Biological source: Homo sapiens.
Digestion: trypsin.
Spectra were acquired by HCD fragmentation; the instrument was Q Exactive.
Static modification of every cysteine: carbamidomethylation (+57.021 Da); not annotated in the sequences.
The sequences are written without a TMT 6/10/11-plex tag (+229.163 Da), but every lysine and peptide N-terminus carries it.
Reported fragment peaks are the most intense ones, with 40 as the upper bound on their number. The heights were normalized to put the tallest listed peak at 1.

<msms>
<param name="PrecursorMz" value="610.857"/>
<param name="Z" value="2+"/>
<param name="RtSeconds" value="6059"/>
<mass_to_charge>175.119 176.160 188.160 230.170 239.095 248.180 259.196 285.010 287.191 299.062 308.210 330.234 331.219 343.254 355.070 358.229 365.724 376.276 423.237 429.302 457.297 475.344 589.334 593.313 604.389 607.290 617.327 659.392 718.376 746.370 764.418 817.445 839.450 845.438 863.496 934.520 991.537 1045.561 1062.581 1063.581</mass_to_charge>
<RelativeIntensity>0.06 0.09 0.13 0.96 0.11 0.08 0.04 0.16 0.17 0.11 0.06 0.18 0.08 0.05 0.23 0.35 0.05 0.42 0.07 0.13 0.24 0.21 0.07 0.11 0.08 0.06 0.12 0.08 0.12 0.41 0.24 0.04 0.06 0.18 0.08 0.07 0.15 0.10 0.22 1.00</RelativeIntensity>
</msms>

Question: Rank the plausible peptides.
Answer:
1. GAVCEVK, 0.99

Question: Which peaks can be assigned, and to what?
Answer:
cleaved tag 230.170
a1 259.196
b1 287.191
a2 330.234
b2 358.229
y1 376.276
y5-H2O++ 423.237
a3 429.302
b3 457.297
y2 475.344
a4 589.334
y3 604.389
b4 617.327
a5 718.376
b5 746.370
y4 764.418
a6 817.445
b6 845.438
y6 934.520

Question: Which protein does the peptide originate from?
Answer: Pulmonary surfactant-associated protein A1 (SFTPA1, Q8IWL2), residues 17 to 23.

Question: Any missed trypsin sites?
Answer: It has none.

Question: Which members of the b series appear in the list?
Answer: b1, b2, b3, b4, b5 and b6.